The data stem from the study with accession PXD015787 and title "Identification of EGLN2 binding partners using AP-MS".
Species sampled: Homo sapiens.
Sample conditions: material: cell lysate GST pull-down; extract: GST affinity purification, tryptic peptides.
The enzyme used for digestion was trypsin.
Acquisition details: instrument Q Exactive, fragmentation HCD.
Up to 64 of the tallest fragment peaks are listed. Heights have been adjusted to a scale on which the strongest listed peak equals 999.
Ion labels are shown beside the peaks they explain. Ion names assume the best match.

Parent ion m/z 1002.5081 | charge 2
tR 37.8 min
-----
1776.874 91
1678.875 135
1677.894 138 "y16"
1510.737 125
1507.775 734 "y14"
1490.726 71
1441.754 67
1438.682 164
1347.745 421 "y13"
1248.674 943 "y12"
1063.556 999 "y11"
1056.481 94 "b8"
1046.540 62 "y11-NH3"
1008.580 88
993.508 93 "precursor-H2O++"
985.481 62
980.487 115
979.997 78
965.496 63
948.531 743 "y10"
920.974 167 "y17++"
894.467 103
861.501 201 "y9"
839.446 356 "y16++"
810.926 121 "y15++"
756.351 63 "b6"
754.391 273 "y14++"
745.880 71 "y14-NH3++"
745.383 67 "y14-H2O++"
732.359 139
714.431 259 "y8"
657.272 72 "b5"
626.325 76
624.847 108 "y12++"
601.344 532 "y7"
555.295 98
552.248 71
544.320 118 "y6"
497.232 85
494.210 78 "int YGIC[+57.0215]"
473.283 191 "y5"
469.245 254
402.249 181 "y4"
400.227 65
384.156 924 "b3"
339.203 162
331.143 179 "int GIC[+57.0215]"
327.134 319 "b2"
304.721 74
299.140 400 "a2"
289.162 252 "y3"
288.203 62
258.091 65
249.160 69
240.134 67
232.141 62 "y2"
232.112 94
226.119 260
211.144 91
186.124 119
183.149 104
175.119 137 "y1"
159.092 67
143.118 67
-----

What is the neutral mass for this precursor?
2003.002 Da = 2 × (m/z − 1.00728).

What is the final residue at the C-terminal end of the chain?
Arginine, R.

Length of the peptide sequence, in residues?
18 residues.

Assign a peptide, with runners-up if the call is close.
YYGIC[+57.0215]VK[+57.0215]DSFLGAALGGR
Probability correct: 0.90

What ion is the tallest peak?
The peak at m/z 1063.556 is the ion y11, which here means the last 11 residues (DSFLGAALGGR), charge 1+.

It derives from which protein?
Prolyl hydroxylase EGLN2 (EGLN2, Q96KS0), residues 188 to 205.